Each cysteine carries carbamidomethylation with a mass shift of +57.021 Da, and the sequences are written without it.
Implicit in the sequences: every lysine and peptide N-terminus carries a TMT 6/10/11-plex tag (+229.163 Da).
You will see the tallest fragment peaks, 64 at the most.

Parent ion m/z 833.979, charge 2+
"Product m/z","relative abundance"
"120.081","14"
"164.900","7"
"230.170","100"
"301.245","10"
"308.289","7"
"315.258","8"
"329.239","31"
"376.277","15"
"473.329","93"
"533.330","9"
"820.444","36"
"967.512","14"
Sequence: VFGATDFLNPK - 0.99
Cleavages seen: 6 of 10
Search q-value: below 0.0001
Observed mass: 1665.943 Da
Stretches of unproven order: F2-G3, A4-D6, L8-N9
Fragment assignments: y1 376.277, y2 473.329, b1 329.239, b3 533.330, b6 820.444, b7 967.512, a1 301.245, immonium F 120.081, intact tag 230.170

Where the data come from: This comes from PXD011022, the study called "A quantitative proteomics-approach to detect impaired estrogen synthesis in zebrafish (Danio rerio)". Organism of origin: Danio rerio. Conditions of this sample: material: testis; time: 21 days exposure. The peptides come from proteins digested with trypsin. Acquisition instrument: Q Exactive.